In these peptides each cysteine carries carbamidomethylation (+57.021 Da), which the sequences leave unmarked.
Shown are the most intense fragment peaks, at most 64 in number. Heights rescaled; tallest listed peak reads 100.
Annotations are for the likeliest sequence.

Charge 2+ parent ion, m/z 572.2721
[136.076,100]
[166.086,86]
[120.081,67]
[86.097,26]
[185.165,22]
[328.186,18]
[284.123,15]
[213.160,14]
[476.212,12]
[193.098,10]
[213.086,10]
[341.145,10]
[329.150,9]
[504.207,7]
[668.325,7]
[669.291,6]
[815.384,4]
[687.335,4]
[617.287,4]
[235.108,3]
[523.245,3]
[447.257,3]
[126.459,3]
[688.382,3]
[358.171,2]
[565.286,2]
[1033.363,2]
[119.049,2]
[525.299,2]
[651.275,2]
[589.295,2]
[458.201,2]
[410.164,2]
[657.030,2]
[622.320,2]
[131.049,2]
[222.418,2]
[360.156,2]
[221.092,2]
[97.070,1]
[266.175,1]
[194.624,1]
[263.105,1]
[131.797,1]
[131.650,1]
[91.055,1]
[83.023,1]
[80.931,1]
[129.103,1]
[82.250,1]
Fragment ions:
y1 166.086
y2 329.150
y6 669.291
b2 213.160
b3 328.186
b6 687.335
y6-H2O 651.275
a2 185.165
GY-CO internal 193.098
PD internal 213.086
GY internal 221.092
PDA internal 284.123
PDAG internal 341.145
DFP internal 360.156
PDAGY internal 504.207
imm. L/I 86.097
imm. F 120.081
imm. Y 136.076
Assignment: LVDFPDAGYF - 99%
Modified residues: none
Elemental formula: C56H74N10O16
Precursor mass error: +1.1 ppm
Explained intensity: 84%
Bonds covered: 6 of 9
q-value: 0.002
From protein: AMP-dependent synthetase/ligase domain-containing protein (SMACR_01764, A0A8S9A0U6)
Protein positions: 496-505
Neutral mass: 1142.530 Da
Peptide ends: one end was not made by the enzyme
Stretches of unproven order: L1-V2, P5-D6, A7-G8

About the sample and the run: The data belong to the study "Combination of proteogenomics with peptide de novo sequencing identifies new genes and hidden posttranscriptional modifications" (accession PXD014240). Sample species: Sordaria macrospora. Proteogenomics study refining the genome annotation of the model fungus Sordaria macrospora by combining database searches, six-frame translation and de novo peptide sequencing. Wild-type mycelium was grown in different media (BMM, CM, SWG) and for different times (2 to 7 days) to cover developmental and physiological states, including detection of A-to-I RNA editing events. Recorded for this sample: strain: R19027 (wild type); genotype: wild type; genome: PRJNA391581; material: mycelium; time: 7 days; medium: BMM liquid medium; method: trypsin digestion, pH 8. For digestion, trypsin was used.